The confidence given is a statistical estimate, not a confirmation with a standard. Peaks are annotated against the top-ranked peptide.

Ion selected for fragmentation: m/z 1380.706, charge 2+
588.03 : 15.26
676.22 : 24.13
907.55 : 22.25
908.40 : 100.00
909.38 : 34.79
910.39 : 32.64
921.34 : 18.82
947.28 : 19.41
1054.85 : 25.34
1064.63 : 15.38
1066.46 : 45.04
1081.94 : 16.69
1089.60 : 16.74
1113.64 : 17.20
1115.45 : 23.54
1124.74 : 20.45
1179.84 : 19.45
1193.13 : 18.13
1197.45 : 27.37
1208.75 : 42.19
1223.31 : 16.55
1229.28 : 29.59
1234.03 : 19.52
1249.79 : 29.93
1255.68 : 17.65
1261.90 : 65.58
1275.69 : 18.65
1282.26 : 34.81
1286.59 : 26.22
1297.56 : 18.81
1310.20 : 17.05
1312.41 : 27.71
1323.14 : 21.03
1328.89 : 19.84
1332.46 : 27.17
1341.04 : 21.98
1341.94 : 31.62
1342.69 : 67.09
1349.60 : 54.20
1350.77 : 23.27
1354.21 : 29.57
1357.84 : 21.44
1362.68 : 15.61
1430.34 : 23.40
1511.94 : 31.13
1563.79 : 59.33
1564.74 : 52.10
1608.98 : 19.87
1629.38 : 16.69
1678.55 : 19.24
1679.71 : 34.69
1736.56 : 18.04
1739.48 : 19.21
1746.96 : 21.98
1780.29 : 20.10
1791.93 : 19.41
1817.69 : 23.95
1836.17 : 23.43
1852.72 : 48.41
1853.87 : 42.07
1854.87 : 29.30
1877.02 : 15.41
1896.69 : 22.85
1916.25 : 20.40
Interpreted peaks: 908.40: y(8); 1066.46: y(10); 1563.79: y(15); 1678.55: y(16); 1791.93: y(17); 1197.45: b(11); 1852.72: b(18); 1362.68: y(13)-NH3; 1064.63: b(10)-H2O; 909.38: y(8) M+1; 1564.74: y(15) M+1; 1853.87: b(18) M+1
Potential peptides: {"INQQILDGSLDPSEAISAPSVFPYAK": "60%"}
Neutral mass: 2759.397 Da

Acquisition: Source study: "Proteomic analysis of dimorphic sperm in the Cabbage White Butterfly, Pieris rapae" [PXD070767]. Taxon: Pieris rapae rapae. Sample conditions: health: wild-caught adult male. Proteins were digested with trypsin. Fragment spectra were generated by CID and measured on Orbitrap Fusion Lumos. Low-resolution MS/MS; allow 0.5 m/z on fragment masses.